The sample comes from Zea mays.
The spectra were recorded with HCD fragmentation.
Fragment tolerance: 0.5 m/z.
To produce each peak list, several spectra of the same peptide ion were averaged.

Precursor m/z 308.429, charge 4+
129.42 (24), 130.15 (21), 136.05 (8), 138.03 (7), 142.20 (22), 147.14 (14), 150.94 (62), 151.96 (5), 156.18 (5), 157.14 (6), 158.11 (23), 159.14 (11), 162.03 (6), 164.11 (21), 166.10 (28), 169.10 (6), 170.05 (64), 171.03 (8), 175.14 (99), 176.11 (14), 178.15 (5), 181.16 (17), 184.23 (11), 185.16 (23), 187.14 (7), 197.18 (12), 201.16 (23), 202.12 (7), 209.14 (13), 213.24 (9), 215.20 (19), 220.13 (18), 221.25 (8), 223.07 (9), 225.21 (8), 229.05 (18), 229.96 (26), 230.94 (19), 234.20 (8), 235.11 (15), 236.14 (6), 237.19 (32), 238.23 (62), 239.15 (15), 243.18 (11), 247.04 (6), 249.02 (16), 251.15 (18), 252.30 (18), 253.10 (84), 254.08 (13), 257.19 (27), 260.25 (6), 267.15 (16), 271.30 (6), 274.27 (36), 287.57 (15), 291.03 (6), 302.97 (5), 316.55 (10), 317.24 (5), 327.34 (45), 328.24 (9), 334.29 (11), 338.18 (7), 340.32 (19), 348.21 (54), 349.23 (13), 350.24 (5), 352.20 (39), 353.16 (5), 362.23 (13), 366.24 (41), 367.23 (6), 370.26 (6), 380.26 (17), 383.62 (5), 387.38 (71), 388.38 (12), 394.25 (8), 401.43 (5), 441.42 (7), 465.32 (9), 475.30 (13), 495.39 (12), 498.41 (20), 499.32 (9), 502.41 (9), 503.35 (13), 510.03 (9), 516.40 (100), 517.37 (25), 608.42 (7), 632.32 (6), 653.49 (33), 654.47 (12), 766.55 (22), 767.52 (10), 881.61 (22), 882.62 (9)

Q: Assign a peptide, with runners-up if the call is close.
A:
1. IVHDLHELVR, secure, 99%

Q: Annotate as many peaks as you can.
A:
516.40 → y4
175.14 → y1
387.38 → y3
327.34 → y5++
274.27 → y2
653.49 → y5
517.37 → y4 isotope
881.61 → y7
766.55 → y6
498.41 → y4-H2O
654.47 → y5 isotope
388.38 → y3 isotope
767.52 → y6 isotope
510.03 → y8++
465.32 → b4
882.62 → y7 isotope
213.24 → b2
441.42 → y7++
157.14 → y1-H2O

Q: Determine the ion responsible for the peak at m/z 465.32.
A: For m/z 465.32, the assignment is b4: the first 4 residues (IVHD), charge 1+.

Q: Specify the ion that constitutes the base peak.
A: At m/z 516.40 the ion is y4, which denotes the last 4 residues (ELVR), charge 1+.

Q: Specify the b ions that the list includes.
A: b2 and b4.

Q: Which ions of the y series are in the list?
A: y1, y2, y3, y4, y5, y6, y7 and y8.